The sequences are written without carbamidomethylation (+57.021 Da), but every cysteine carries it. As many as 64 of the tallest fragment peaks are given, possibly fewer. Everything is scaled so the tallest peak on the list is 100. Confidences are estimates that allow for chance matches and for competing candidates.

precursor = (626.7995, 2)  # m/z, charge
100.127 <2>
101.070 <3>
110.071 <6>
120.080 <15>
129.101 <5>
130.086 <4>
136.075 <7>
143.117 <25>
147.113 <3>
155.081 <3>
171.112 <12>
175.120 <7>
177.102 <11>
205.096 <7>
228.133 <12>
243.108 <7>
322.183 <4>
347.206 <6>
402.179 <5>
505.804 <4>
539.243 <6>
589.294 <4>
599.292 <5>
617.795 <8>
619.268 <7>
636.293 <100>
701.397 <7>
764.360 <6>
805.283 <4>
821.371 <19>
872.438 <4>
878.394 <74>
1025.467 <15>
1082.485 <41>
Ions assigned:
101.07 immonium Q
120.08 immonium F
143.12 a2
155.08 internal PG
171.11 b2
175.12 y1
177.10 internal GF-CO
205.10 internal GF
228.13 b3
243.11 internal GGQ
322.18 y2
539.24 y4
599.29 b7-H2O
617.80 precursor-H2O++
619.27 y5-NH3
636.29 y5
764.36 y6
821.37 y7
878.39 y8
1025.47 y9
1082.49 y10
Sequence: GIGFGGQPGCFR
Confidence: very high, 99%
Other contenders: n/a
Theoretical neutral mass: 1251.5819 Da; Precursor mass error: +2.1 ppm; Bonds covered: 9 of 11; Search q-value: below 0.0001; Stretches of unproven order: G1-I2, G9-C10

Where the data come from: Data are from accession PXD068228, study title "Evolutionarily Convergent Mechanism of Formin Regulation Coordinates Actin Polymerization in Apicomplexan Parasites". The biological material was derived from Toxoplasma gondii ME49. Experimental condition: strain: ME49; extract: in-gel tryptic digest. The protein sample was treated with trypsin for digestion. Note that the instrument was Orbitrap Eclipse.